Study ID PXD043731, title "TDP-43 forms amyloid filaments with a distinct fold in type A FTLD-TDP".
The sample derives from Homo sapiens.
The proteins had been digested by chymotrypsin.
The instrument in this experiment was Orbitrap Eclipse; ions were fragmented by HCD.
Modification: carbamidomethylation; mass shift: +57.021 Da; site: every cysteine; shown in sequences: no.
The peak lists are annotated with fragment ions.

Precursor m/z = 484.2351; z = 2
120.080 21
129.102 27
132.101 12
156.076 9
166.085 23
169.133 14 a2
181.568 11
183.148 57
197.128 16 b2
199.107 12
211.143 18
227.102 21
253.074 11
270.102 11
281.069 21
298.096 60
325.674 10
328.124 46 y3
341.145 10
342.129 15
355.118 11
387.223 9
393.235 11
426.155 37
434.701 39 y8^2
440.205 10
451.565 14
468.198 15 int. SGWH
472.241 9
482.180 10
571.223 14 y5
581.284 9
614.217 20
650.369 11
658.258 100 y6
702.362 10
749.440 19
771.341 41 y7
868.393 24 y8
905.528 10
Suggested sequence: VPISGWHGD (very strong)
PTMs: none
Elemental formula: C44H62N12O13
Error: -0.3 ppm
Bonds covered: 5 of 8
From protein: Elongation factor 1-alpha 2 (EEF1A2, Q05639)
Location: 191-199
Species: Homo sapiens
Peptide ends: one end was not made by the enzyme